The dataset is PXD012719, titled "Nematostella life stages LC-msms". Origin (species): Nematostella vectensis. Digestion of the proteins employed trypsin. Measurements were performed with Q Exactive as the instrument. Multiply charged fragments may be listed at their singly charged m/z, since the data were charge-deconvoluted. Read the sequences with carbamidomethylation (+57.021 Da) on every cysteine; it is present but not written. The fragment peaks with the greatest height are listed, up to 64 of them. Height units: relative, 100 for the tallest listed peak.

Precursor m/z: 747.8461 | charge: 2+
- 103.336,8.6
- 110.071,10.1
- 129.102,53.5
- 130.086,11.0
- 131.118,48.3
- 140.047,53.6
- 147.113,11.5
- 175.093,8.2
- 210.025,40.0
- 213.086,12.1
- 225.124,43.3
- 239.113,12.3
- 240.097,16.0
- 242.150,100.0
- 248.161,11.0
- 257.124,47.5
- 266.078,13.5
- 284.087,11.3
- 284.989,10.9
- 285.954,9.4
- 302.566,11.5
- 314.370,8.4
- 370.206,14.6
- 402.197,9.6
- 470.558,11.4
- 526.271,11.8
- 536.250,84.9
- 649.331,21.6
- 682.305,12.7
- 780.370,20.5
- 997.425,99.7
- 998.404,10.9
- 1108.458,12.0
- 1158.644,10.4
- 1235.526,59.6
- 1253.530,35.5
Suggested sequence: IQQQGCMLCQTK - 0.99
Chemical formula: C59H103N19O20S3
Cleavages seen: 8 of 11
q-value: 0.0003
From protein: Protein XRP2 (NEMVEDRAFT_v1g171129, A7SJ71)
Residues: 250-261
Order not fixed by the main ion series: I1-Q2, G5-C6, C9-Q10
Assigned peaks:
| m/z | ion |
|---|---|
| 242.150 | b2 |
| 997.425 | y8 |
| 536.250 | y4 |
| 1235.526 | y10-H2O |
| 129.102 | y1-H2O |
| 257.124 | internal QQ |
| 225.124 | b2-NH3 |
| 1253.530 | y10 |
| 649.331 | y5 |
| 780.370 | y6 |
| 370.206 | b3 |
| 682.305 | y11-H2O^2 |
| 1108.458 | y9-NH3 |
| 147.113 | y1 |
| 130.086 | y1-NH3 |
| 248.161 | y2 |